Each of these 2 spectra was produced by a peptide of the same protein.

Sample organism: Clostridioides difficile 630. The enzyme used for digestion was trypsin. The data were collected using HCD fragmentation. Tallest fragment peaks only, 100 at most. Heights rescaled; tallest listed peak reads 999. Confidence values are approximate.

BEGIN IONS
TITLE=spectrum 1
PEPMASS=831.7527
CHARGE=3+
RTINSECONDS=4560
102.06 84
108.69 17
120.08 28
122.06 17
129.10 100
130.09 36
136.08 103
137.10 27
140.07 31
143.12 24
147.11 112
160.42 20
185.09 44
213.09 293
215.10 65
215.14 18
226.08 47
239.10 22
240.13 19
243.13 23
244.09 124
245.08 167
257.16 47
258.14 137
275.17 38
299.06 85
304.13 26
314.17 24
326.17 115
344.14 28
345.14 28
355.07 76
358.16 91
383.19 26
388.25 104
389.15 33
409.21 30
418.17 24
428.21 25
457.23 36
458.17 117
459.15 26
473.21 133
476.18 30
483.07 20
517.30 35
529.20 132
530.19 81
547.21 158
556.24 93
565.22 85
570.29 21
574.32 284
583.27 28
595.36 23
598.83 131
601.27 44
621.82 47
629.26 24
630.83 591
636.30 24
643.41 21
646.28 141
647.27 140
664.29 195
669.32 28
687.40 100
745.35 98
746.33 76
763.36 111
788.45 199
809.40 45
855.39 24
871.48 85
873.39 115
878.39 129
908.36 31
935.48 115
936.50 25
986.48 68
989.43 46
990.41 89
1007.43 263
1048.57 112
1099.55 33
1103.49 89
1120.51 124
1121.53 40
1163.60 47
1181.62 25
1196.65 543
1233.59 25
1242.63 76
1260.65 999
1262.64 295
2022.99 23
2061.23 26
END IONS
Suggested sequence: ENYSAVVDELIPDLM(+15.99)TLGEIQK
Confidence: confident, 99%
Alternatives: nothing close
Annotation: 1260.65 y11, 630.83 y11 2+, 1196.65 y11-CH4SO, 213.09 int. PD, 574.32 y5, 1007.43 b9, 788.45 y7, 664.29 b6, 245.08 int. DE, 547.21 b5-H2O, 646.28 b6-H2O, 647.27 b6-NH3, 258.14 y2-NH3, 473.21 int. PDLM(+15.99), 598.83 y11-CH4SO 2+, 878.39 b8, 1120.51 b10, 244.09 b2, 935.48 y8, 326.17 int. IPD, 1048.57 y9, 147.11 y1, 763.36 b7, 388.25 y3, 136.08 Imm-Y, 687.40 y6, 129.10 y1-H2O, 745.35 b7-H2O, 358.16 int. DEL, 990.41 b9-NH3, 1103.49 b10-NH3, 871.48 y8-CH4SO, 565.22 b5, 102.06 a1, 1242.63 y11-H2O, 746.33 b7-NH3, 215.10 int. VD, 257.16 y2-H2O, 226.08 b2-H2O, 1163.60 y10, 621.82 y11-H2O 2+, 989.43 b9-H2O, 185.09 int. PD-CO, 275.17 y2, 130.09 y1-NH3, 457.23 int. VDEL, 517.30 y4, 389.15 b3-H2O, 476.18 b4-H2O, 344.14 int. VDE, 428.21 int. GEIQ, 1233.59 b11, 636.30 a6, 243.13 int. EL, 215.14 int. TL

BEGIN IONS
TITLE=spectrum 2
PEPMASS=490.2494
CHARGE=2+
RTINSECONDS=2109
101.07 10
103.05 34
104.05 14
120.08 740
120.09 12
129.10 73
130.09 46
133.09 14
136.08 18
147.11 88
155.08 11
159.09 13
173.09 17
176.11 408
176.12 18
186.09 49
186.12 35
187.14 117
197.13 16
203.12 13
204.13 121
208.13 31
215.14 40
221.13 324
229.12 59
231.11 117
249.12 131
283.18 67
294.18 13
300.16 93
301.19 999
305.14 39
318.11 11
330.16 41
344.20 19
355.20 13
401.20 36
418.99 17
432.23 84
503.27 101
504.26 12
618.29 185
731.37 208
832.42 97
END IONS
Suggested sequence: FTLDAMPGK
Confidence: confident, 99%
Alternatives: nothing close
Annotation: 301.19 y3, 120.08 Imm-F, 221.13 a2, 731.37 y7, 618.29 y6, 249.12 b2, 204.13 y2, 187.14 int. TL-CO, 231.11 b2-H2O, 503.27 y5, 832.42 y8, 300.16 int. LDA, 147.11 y1, 432.23 y4, 129.10 y1-H2O, 283.18 y3-H2O, 229.12 int. LD, 130.09 y1-NH3, 330.16 int. TLD, 215.14 int. TL, 401.20 int. TLDA, 186.12 y2-H2O, 344.20 b3-H2O, 197.13 int. TL-H2O, 104.05 Imm-M, 155.08 int. PG, 318.11 int. DAM

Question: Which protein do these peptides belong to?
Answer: Flagellar biosynthesis protein FlhA (flhA, Q18CZ8).

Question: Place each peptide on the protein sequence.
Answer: FTLDAMPGK (140-148), ENYSAVVDELIPDLMTLGEIQK (505-526).

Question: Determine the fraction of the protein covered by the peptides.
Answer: 31 of 691 amino acid residues (4%).